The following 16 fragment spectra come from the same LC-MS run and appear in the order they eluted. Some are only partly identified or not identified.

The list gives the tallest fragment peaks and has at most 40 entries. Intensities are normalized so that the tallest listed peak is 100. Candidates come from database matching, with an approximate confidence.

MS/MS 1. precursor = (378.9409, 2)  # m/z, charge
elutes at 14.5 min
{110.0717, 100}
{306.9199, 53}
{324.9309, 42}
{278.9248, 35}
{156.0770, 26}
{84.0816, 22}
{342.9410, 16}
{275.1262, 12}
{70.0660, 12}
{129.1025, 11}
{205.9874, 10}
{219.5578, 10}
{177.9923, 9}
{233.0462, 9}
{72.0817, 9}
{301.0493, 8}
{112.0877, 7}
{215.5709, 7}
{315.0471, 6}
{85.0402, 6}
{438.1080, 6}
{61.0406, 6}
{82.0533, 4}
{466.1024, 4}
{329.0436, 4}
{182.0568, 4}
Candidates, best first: not identified

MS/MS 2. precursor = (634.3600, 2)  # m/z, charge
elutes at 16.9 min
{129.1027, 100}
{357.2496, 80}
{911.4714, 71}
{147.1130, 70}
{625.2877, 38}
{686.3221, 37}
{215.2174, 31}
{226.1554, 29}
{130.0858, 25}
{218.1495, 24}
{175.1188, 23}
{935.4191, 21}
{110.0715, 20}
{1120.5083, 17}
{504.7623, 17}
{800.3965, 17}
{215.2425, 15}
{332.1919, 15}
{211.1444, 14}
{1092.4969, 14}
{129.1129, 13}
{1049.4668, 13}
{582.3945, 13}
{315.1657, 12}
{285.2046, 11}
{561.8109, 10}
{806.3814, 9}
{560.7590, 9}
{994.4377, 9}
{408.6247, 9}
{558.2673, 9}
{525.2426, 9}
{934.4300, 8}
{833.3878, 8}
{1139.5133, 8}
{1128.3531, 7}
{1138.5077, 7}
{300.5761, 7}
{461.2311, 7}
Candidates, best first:
- SREQGQPKPLK: 85%
Theoretical neutral mass: 1266.7044 Da
Precursor error: +0.8 ppm
Matched intensity: 51%
Protein's organism: Mus musculus
Peak identities: y(1)-H2O+ at 129.1027 | imm(R) at 129.1129 | y(1)-NH3+ at 130.0858 | y(1)+ at 147.1130 | y(3)+ at 357.2496 | b(9)++ at 504.7623 | b(5)+ at 558.2673 | y(5)+ at 582.3945 | b(6)+ at 686.3221 | b(8)+ at 911.4714

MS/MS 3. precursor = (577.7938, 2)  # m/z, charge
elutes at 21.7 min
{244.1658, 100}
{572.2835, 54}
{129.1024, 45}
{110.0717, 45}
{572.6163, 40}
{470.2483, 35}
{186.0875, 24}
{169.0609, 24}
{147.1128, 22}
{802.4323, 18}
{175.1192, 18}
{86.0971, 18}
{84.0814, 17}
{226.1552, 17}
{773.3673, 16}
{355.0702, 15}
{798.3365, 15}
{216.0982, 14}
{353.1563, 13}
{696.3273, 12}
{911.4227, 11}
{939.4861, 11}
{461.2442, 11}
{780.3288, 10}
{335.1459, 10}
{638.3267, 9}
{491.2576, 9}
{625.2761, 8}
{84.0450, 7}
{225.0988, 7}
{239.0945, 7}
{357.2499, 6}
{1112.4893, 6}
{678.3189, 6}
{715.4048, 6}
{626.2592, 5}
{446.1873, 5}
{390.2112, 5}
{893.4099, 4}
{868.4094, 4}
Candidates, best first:
- SQHSADTALPK: 99%
Theoretical neutral mass: 1153.5728 Da
Precursor error: +0.3 ppm
Matched intensity: 63%
Protein's organism: Mus musculus
Peak identities: imm(Q-NH3) at 84.0450 | imm(K-NH3) at 84.0814 | imm(L/I) at 86.0971 | imm(H) at 110.0717 | y(1)-H2O+ at 129.1024 | y(1)+ at 147.1128 | b(2)+ at 216.0982 | HS internal at 225.0988 | y(2)-H2O+ at 226.1552 | y(2)+ at 244.1658 | b(3)-H2O+ at 335.1459 | b(3)+ at 353.1563 | y(3)+ at 357.2499 | y(9)-H2O++ at 461.2442 | y(9)++ at 470.2483 | b(6)+ at 626.2592 | y(7)+ at 715.4048 | b(8)-H2O+ at 780.3288 | b(8)+ at 798.3365 | y(8)+ at 802.4323 | b(9)-H2O+ at 893.4099 | b(9)+ at 911.4227 | y(9)+ at 939.4861

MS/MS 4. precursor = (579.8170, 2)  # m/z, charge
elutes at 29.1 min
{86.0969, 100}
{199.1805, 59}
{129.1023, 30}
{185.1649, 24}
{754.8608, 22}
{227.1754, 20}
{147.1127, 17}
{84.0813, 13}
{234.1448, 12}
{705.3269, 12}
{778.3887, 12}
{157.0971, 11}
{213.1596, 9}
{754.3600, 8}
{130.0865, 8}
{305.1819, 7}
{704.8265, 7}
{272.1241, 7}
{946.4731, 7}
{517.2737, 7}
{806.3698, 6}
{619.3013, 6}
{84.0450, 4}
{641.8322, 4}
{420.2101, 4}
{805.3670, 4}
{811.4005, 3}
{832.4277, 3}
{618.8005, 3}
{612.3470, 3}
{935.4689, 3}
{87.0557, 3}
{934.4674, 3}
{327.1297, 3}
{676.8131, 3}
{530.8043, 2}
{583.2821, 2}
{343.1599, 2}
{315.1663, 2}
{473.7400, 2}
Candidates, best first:
- VLNGYSLQHK: 90%
Theoretical neutral mass: 1157.6193 Da
Precursor error: +0.1 ppm
Matched intensity: 49%
Protein's organism: Mus musculus
Peak identities: imm(Q-NH3) at 84.0450 | imm(K-NH3) at 84.0813 | imm(L/I) at 86.0969 | imm(N) at 87.0557 | y(1)-H2O+ at 129.1023 | y(1)-NH3+ at 130.0865 | y(1)+ at 147.1127 | a(2)+ at 185.1649 | b(2)+ at 213.1596 | y(8)++ at 473.7400 | y(5)+ at 612.3470 | y(7)+ at 832.4277 | y(8)+ at 946.4731

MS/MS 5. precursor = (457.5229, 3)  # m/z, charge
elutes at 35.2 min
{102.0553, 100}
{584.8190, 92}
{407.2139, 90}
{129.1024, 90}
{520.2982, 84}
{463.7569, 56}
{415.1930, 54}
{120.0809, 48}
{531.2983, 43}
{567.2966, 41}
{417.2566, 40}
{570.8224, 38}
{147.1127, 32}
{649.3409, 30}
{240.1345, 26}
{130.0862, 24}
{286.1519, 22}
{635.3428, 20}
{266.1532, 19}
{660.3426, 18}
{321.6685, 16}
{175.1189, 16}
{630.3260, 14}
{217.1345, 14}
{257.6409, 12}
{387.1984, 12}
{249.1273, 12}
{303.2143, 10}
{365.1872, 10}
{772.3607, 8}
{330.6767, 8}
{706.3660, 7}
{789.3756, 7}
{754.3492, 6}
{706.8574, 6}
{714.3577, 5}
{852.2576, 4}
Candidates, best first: no reliable match

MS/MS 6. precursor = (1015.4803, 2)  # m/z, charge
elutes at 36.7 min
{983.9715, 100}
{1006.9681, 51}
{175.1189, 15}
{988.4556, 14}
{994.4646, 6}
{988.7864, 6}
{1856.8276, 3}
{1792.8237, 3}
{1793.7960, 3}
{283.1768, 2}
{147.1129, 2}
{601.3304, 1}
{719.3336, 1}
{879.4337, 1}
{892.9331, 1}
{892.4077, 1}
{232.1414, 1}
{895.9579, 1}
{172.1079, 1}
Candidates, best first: not identified

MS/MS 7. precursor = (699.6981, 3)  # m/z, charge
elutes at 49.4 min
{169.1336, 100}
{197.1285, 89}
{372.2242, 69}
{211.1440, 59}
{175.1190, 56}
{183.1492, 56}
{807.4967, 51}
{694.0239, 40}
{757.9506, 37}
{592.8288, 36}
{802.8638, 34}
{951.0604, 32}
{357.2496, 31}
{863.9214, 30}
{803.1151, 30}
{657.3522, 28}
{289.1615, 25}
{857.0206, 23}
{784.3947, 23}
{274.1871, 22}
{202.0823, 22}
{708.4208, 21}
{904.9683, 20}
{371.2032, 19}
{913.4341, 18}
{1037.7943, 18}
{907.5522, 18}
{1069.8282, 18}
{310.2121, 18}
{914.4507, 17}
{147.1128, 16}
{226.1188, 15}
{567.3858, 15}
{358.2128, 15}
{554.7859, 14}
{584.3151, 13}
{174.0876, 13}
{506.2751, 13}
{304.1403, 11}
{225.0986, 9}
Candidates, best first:
- RVDALNDEIRQLQQENR: 90%
Theoretical neutral mass: 2096.0723 Da
Precursor error: +0.1 ppm
Matched intensity: 23%
Protein's organism: Mus musculus
Peak identities: y(1)+ at 175.1190 | y(2)+ at 289.1615 | b(3)+ at 371.2032 | y(9)-NH3++ at 584.3151 | y(9)++ at 592.8288 | y(10)++ at 657.3522 | precursor-NH3+++ at 694.0239 | b(7)+ at 784.3947 | b(15)++ at 904.9683 | b(8)+ at 913.4341

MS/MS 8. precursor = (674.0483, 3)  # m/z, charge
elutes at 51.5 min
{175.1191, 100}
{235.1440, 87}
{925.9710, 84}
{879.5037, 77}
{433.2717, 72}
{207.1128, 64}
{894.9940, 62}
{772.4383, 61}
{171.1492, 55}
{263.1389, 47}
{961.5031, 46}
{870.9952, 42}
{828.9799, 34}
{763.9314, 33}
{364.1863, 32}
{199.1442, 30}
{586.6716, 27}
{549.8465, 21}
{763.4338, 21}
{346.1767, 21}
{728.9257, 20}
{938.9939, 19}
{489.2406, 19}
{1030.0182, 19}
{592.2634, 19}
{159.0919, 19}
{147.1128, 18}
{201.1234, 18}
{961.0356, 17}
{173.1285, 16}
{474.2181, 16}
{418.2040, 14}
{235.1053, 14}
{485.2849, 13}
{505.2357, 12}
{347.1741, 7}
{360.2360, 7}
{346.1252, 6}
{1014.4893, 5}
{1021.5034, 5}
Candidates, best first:
- VYTLSVSGDRLIVGTAGRR: 90%
Theoretical neutral mass: 2019.1225 Da
Precursor error: +0.3 ppm
Matched intensity: 52%
Protein's organism: Mus musculus
Peak identities: LS-CO internal at 173.1285 | y(1)+ at 175.1191 | LS internal at 201.1234 | a(2)+ at 235.1440 | b(2)+ at 263.1389 | b(3)-H2O+ at 346.1767 | b(3)+ at 364.1863 | y(10)++ at 549.8465 | y(17)+++ at 586.6716 | y(14)++ at 728.9257 | y(15)-H2O++ at 763.4338 | y(15)-NH3++ at 763.9314 | y(15)++ at 772.4383 | y(16)++ at 828.9799 | y(17)-NH3++ at 870.9952 | y(17)++ at 879.5037 | y(18)++ at 961.0356

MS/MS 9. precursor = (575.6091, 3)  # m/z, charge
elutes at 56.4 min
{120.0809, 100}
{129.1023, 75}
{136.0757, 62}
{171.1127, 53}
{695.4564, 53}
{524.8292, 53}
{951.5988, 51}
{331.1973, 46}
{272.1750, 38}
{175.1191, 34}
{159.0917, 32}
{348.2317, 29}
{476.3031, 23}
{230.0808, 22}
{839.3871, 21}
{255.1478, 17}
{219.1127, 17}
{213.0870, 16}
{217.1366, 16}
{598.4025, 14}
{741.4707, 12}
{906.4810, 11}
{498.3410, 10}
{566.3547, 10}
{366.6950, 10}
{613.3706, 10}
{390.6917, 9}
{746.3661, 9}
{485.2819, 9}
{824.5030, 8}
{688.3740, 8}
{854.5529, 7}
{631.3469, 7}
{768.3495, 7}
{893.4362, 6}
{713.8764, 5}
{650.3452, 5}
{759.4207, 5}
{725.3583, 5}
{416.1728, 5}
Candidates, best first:
- AFNSVDPTFDNSVPSK: 90%
Theoretical neutral mass: 1723.8053 Da
Precursor error: +0.1 ppm
Matched intensity: 28%
Protein's organism: Mus musculus
Peak identities: imm(F) at 120.0809 | y(1)-H2O+ at 129.1023 | b(2)+ at 219.1127 | y(3)+ at 331.1973 | y(6)+ at 631.3469 | y(7)+ at 746.3661 | y(8)+ at 893.4362

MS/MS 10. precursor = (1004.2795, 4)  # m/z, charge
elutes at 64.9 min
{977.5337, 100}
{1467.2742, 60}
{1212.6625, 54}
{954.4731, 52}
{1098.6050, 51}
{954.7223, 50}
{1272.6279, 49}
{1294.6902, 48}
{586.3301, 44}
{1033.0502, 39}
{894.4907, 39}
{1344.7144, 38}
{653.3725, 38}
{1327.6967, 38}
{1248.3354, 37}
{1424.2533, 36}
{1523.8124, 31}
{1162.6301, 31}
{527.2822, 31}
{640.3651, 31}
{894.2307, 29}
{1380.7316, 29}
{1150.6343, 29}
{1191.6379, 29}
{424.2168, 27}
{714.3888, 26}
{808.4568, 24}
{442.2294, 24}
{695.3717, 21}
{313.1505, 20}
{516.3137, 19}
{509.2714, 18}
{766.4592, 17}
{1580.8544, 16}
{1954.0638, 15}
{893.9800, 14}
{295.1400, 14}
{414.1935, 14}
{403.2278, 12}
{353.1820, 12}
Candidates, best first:
- TATPAPSQTLISSATYTQIQPHSLIQQQQQIHLQQK: 90%
Theoretical neutral mass: 4013.0970 Da
Precursor error: -2.0 ppm
Matched intensity: 52%
Protein's organism: Mus musculus
Peak identities: PSQ-H2O internal at 295.1400 | PSQ internal at 313.1505 | b(4)-H2O+ at 353.1820 | y(3)+ at 403.2278 | b(5)-H2O+ at 424.2168 | b(5)+ at 442.2294 | y(4)+ at 516.3137 | PSQTL internal at 527.2822 | PSQTLI internal at 640.3651 | y(5)+ at 653.3725 | y(11)-NH3++ at 695.3717 | y(6)+ at 766.4592 | y(13)-NH3++ at 808.4568 | y(16)++ at 977.5337 | y(17)-NH3++ at 1033.0502 | y(9)+ at 1150.6343 | y(31)+++ at 1191.6379 | y(20)++ at 1212.6625 | y(22)++ at 1344.7144 | y(25)++ at 1467.2742 | y(26)++ at 1523.8124 | y(16)+ at 1954.0638

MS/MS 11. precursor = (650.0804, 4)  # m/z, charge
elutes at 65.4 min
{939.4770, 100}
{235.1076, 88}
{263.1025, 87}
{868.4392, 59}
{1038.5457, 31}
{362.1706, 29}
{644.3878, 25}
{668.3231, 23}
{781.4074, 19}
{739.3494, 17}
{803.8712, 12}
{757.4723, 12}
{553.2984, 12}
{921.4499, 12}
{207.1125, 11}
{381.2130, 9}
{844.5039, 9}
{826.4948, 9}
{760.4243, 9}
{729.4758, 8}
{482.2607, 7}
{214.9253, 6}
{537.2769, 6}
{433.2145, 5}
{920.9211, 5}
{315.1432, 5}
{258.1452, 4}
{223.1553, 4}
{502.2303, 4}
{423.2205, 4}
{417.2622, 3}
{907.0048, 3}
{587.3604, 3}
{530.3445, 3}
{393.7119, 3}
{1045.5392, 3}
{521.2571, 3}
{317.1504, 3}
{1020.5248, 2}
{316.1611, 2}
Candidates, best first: unassigned
Several fragments fit a peptide of similar m/z: DFVASIDATYAK, charge 2, m/z 650.82; its peaks: b(2)+ at 263.1025 | b(3)+ at 362.1706 | y(3)+ at 381.2130 | y(4)+ at 482.2607 | y(5)+ at 553.2984 | y(6)+ at 668.3231 | y(7)+ at 781.4074 | y(8)+ at 868.4392 | y(9)+ at 939.4770 | y(10)+ at 1038.5457

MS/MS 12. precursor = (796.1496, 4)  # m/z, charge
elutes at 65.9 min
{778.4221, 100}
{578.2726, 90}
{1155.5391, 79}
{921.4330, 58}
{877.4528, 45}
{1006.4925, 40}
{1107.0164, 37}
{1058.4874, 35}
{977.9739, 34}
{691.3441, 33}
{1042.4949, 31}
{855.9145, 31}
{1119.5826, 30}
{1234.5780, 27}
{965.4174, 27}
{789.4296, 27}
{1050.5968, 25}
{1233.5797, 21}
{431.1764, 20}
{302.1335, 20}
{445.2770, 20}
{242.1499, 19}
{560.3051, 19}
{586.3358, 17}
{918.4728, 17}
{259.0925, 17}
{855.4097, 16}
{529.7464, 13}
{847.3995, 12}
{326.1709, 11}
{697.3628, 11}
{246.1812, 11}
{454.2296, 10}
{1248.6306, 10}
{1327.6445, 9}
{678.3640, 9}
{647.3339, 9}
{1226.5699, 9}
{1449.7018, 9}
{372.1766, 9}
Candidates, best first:
- PAHILQEISGAYSATTTITAPPSGGQQNGGEK: 60%
Peak identities: y(11)++ at 529.7464 | y(12)++ at 578.2726 | b(7)+ at 789.4296 | y(11)+ at 1058.4874 | y(12)+ at 1155.5391 | y(13)+ at 1226.5699

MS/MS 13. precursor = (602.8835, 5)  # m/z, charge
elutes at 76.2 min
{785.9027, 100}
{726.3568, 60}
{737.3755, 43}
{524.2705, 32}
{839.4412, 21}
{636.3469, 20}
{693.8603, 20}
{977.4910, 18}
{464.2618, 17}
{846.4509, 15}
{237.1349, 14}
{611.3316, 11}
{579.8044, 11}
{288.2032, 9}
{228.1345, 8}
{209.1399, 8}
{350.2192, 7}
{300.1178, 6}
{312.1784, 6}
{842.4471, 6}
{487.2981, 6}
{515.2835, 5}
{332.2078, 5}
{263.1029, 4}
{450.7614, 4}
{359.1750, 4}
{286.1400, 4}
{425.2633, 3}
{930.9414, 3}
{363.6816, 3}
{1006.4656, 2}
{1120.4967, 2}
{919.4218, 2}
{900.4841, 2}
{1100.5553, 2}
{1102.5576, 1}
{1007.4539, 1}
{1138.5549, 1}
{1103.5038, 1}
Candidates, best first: unassigned
Several fragments fit a peptide of similar m/z: HVINFDLPSDIEEYVHRIGR, charge 4, m/z 603.06; its peaks: b(2)+ at 237.1349 | b(3)+ at 350.2192 | b(4)+ at 464.2618 | b(5)+ at 611.3316 | b(6)+ at 726.3568 | b(7)+ at 839.4412 | b(10)+ at 1138.5549

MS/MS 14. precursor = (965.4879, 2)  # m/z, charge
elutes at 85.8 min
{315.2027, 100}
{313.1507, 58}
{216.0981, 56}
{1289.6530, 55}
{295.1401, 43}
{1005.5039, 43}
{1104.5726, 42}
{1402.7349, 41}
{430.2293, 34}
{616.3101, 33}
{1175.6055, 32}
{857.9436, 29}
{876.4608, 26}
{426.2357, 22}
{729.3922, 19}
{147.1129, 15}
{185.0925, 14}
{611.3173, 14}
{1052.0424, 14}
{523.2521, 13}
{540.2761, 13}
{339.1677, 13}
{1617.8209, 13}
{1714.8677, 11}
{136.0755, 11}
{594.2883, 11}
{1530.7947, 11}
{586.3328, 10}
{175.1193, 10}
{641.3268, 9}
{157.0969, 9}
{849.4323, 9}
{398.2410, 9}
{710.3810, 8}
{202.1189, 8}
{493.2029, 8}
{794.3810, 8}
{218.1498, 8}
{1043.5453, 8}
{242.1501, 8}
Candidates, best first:
- TNPSQLNAVEFLWDPAK: 99%
Theoretical neutral mass: 1928.9632 Da
Precursor error: -1.0 ppm
Matched intensity: 86%
Protein's organism: Mus musculus
Peak identities: y(1)+ at 147.1129 | PS-CO internal at 157.0969 | PS internal at 185.0925 | b(2)+ at 216.0981 | y(2)+ at 218.1498 | QL internal at 242.1501 | b(3)-H2O+ at 295.1401 | b(3)+ at 313.1507 | y(3)+ at 315.2027 | LNAV internal at 398.2410 | PSQL internal at 426.2357 | y(4)+ at 430.2293 | PSQLN internal at 540.2761 | PSQLNA internal at 611.3173 | y(5)+ at 616.3101 | b(6)+ at 641.3268 | y(6)+ at 729.3922 | y(15)-NH3++ at 849.4323 | y(15)++ at 857.9436 | y(7)+ at 876.4608 | y(8)+ at 1005.5039 | y(9)+ at 1104.5726 | y(10)+ at 1175.6055 | y(11)+ at 1289.6530 | y(12)+ at 1402.7349 | y(13)+ at 1530.7947 | y(14)+ at 1617.8209 | y(15)+ at 1714.8677

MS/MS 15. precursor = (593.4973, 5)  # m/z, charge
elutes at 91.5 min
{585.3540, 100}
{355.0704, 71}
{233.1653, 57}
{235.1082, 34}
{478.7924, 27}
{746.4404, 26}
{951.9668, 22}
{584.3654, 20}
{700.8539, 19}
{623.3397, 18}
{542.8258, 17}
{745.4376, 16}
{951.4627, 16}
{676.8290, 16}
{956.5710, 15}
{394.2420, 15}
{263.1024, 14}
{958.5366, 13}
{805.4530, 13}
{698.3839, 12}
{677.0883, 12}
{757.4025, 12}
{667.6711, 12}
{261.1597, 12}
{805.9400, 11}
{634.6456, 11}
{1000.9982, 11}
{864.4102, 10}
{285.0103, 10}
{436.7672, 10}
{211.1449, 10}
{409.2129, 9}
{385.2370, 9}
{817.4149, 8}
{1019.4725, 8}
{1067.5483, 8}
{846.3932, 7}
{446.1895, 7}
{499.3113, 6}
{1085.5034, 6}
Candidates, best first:
- FISDKDASVVGFFRDLFSDGHSEFLK: 90%
Theoretical neutral mass: 2962.4501 Da
Precursor error: -0.0 ppm
Matched intensity: 28%
Protein's organism: Mus musculus
Peak identities: a(2)+ at 233.1653 | b(2)+ at 261.1597 | y(7)++ at 409.2129 | SDKD internal at 446.1895 | y(5)+ at 623.3397 | y(16)+++ at 634.6456 | y(17)+++ at 667.6711 | y(7)+ at 817.4149 | b(8)-H2O+ at 846.3932 | b(8)+ at 864.4102 | y(16)++ at 951.4627 | y(16)++ iso1 at 951.9668 | y(17)++ at 1000.9982 | y(9)+ at 1019.4725

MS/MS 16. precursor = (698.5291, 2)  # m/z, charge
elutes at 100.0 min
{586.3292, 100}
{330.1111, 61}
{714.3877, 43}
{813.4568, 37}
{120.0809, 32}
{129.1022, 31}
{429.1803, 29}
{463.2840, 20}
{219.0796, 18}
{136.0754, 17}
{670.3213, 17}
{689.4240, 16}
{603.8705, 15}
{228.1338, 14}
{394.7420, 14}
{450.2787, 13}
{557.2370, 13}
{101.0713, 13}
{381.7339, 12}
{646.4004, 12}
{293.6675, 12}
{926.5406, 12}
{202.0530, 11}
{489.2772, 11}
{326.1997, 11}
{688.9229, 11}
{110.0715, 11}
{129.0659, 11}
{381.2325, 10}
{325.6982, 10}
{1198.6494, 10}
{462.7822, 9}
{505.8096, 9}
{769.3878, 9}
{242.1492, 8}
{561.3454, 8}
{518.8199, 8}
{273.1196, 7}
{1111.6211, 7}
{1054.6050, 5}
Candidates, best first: none found

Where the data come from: Source organism: Mus musculus. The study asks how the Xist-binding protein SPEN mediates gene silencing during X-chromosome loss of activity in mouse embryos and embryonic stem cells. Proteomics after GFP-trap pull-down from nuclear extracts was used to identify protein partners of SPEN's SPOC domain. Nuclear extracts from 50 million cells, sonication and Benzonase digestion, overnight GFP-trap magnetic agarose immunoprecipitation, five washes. Conditions of this sample: material: nuclear extract; extract: GFP-trap immunoprecipitate. Digested with trypsin. Fragment spectra were generated by HCD and measured on Q Exactive HF-X.